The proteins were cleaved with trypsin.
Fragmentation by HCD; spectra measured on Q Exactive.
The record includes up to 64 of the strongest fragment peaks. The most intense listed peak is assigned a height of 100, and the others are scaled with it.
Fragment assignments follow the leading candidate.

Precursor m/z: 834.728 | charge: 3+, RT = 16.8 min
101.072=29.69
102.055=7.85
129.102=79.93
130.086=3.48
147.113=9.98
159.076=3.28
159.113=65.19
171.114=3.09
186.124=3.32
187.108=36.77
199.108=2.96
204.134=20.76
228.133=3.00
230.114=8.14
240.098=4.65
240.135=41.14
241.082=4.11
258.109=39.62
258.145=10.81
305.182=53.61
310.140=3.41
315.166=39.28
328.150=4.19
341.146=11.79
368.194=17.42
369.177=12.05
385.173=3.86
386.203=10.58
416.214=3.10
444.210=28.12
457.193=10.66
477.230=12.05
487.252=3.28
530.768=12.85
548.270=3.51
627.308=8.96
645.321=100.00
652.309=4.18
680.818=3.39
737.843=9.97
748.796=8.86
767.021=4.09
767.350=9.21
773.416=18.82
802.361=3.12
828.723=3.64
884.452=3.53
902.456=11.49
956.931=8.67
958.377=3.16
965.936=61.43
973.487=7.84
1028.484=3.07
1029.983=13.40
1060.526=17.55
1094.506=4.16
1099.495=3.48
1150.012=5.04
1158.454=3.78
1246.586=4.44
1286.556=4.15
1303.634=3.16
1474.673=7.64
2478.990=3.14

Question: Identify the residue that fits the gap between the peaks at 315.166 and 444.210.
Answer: The residue matching the gap of 129.044 is glutamate (E), residue mass 129.043.

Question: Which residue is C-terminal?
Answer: That is lysine (K).

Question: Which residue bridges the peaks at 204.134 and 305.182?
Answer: The peaks are 101.048 apart, matching threonine (T) with residue mass 101.048.

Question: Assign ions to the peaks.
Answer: 147.113 -> y1 +K | 204.134 -> y2 +G | 305.182 -> y3 +T | 477.230 -> y5 +GD | 548.270 -> y6 +A | 645.321 -> y7 +P | 773.416 -> y8 +K | 902.456 -> y9 +E | 973.487 -> y10 +A | 487.252 -> y10^2+ | 1060.526 -> y11 +S | 530.768 -> y11^2+ | 1246.586 -> y13 +GE | 652.309 -> y14^2+ +G | 680.818 -> y15^2+ +G | 1474.673 -> y17 +GG | 737.843 -> y17^2+ | 802.361 -> y18^2+ +E | 965.936 -> y21^2+ +PTE | 1029.983 -> y22^2+ +K | 1094.506 -> y23^2+ +E | 187.108 -> b2 +SV | 315.166 -> b3 +Q | 444.210 -> b4 +E | 1028.484 -> b9 | 1099.495 -> b23^2+ | 1150.012 -> b24^2+ +T | 129.102 -> y1-18 | 130.086 -> y1-17 | 186.124 -> y2-18 | 230.114 -> y5-18^2+ | 627.308 -> y7-18 | 884.452 -> y9-18 | 956.931 -> y21-18^2+ | 159.113 -> a2 | 416.214 -> a4 | 828.723 -> precursor-18^3+ | 159.076 -> int(SA) | 171.114 -> int(PT-28) | 199.108 -> int(PT) | 228.133 -> int(VQ) | 240.098 -> int(QE-18) | 240.135 -> int(EK-18) | 258.109 -> int(QE) | 258.145 -> int(EK) | 310.140 -> int(PTE-18) | 328.150 -> int(PTE) | 341.146 -> int(PAGD) | 368.194 -> int(QEK-18) | 386.203 -> int(QEK) | 457.193 -> int(PTEE) | 101.072 -> immonium Q | 102.055 -> immonium E

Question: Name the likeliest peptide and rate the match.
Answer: SVQEKPTEEGGGGGESAEKPAGDTGK (prob. 99%)

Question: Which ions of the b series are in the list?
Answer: b2, b3, b4, b9, b23 and b24.